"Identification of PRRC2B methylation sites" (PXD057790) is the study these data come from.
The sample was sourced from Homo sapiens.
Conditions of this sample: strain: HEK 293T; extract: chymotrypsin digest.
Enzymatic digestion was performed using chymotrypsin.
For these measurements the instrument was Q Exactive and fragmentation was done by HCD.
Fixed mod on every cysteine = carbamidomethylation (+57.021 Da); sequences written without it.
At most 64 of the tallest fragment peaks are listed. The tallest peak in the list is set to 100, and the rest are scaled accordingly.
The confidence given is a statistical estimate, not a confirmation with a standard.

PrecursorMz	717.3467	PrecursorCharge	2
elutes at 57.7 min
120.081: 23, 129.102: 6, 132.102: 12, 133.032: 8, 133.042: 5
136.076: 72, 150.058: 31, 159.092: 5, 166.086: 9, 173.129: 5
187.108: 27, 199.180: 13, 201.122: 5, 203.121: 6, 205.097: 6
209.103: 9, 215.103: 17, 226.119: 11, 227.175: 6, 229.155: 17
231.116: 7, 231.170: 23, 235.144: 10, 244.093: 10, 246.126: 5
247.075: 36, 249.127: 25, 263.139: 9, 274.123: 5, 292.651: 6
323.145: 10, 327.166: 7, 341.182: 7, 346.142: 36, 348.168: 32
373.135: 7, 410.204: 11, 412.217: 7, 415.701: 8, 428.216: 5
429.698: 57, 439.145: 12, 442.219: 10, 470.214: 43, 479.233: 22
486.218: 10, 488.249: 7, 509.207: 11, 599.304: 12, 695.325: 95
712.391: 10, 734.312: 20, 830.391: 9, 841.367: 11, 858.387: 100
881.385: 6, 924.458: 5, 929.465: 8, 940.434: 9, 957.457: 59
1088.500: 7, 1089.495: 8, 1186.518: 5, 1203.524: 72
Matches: {"HANFPQYVMDVL": "secure"}
Mods: none
Monoisotopic mass: 1432.6809 Da
Precursor error: -1.4 ppm
Bonds covered: 9 of 11
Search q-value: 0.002
Source protein: Probable ATP-dependent RNA helicase DDX17 (DDX17, Q92841)
Position in protein: 175-186
Species: Homo sapiens
Peptide ends: one end was not made by the enzyme
Order taken from the database: H1-A2, P5-Q6
Annotated peaks: 132.10 [y(1)], 231.17 [y(2)], 209.10 [b(2)], 323.15 [b(3)], 470.21 [b(4)], 695.33 [b(6)], 348.17 [b(6) 2+], 858.39 [b(7)], 429.70 [b(7) 2+], 957.46 [b(8)], 479.23 [b(8) 2+], 1088.50 [b(9)], 1203.52 [b(10)], 841.37 [b(7)-NH3], 940.43 [b(8)-NH3], 442.22 [a(4)], 830.39 [a(7)], 929.47 [a(8)], 187.11 [int DV-CO], 203.12 [int VM-CO], 215.10 [int DV], 226.12 [int PQ], 231.12 [int VM], 235.14 [int YV-CO], 247.08 [int MD], 263.14 [int YV], 346.14 [int VMD], 488.25 [int PQYV], 509.21 [int YVMD], 120.08 [Imm-F], 136.08 [Imm-Y], 1089.50 [b(9) iso1]